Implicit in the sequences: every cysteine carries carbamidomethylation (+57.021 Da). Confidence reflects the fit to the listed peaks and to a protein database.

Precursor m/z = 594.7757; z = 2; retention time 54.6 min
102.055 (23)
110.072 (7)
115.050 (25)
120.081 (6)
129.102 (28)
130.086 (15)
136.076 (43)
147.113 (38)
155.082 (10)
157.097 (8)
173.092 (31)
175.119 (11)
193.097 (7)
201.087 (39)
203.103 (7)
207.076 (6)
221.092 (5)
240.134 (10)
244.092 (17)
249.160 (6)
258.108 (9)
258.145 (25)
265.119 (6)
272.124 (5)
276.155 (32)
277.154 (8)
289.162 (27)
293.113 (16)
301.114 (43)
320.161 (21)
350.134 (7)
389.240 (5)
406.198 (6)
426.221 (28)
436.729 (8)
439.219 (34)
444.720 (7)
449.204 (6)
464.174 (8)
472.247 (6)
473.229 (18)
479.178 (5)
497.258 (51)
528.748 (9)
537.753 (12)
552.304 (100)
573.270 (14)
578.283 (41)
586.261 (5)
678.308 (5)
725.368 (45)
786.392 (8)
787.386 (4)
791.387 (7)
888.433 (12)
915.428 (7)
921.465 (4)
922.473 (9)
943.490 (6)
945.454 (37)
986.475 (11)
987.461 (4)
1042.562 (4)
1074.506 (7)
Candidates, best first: {"(carb)-AEGYEVAHGGR": "99%"}
PTMs: carbamylation on the N-terminus
Elemental formula: C49H73N17O18
Calculated monoisotopic mass: 1187.5319 Da
Share of listed intensity explained: 42%
Cleavages seen: 8 of 10
From protein: Serine/threonine-protein phosphatase 5 (PPP5C, P53041)
Residues: 431-441
Measured neutral mass: 1187.537 Da
Residues the ladder does not order: E5-V6
Matched peaks: y1 +R at 175.119; y3 +GG at 289.162; y4 +H at 426.221; y5 +A at 497.258; y7 +EV at 725.368; y8 +Y at 888.433; y8²⁺ at 444.720; y9 +G at 945.454; y9²⁺ at 473.229; y10 +E at 1074.506; y10²⁺ at 537.753; b1 +(carb)-A at 115.050; b2 +E at 244.092; b3 +G at 301.114; b4 +Y at 464.174; y10-H2O²⁺ at 528.748; precursor-NH3²⁺ at 586.261; EGY internal at 350.134; GYEV internal at 449.204; EGYE internal at 479.178; E immonium at 102.055; H immonium at 110.072; Y immonium at 136.076

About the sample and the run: Organism: Homo sapiens. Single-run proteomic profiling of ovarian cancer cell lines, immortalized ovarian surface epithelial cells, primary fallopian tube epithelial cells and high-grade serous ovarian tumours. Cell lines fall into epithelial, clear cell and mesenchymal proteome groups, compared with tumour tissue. Sample details: material: cell line; strain: SNU119. The proteins were cleaved with trypsin. Ions fragmented via HCD.